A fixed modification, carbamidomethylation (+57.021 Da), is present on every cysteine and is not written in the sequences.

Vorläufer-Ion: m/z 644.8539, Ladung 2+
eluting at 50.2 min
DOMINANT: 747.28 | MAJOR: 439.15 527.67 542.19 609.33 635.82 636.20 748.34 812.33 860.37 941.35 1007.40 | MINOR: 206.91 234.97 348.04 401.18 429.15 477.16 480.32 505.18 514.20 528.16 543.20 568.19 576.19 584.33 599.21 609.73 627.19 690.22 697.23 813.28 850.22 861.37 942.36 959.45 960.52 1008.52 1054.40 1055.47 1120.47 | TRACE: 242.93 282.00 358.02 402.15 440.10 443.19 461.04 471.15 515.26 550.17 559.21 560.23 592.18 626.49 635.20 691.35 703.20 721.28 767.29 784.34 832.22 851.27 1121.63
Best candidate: APLFLGNAGTATR (firm)
Chemical formula: C57H93N17O17 | Error: -0.2 ppm | Residues whose order the peaks leave open: G9-R13
Peak annotations: y8 747.28; y9 860.37; precursor-H2O^2 635.82; y10 1007.40; y8 iso1 748.34; b5 542.19; y12^2 609.33; y5 505.18; y9 iso1 861.37; a5 514.20; y7 690.22; y6 576.19; b4 429.15; y11 1120.47; a4 401.18; y10 iso1 1008.52; b5 iso1 543.20; b6 599.21; b3 282.00; b8-NH3 767.29; b8 784.34; y11 iso1 1121.63; y6-NH3 559.21; y7 iso1 691.35

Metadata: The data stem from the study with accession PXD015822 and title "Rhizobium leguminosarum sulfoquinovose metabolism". Derived from Rhizobium cf. leguminosarum. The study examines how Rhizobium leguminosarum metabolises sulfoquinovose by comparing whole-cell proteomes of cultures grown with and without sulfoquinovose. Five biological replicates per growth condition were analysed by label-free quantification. Whole-cell lysates in SDS buffer, acetone precipitation, urea/thiourea resuspension, TCEP reduction, chloroacetamide alkylation, overnight trypsin digestion, C18 StageTip cleanup; label-free DDA on LTQ Orbitrap Elite. Sample conditions: material: whole cell lysate; treatment: sulfoquinovose. Protease: trypsin. Peptides were fragmented with CID and the spectra were recorded on LTQ Orbitrap Elite. The fragment scans are low resolution (about ±0.5 m/z).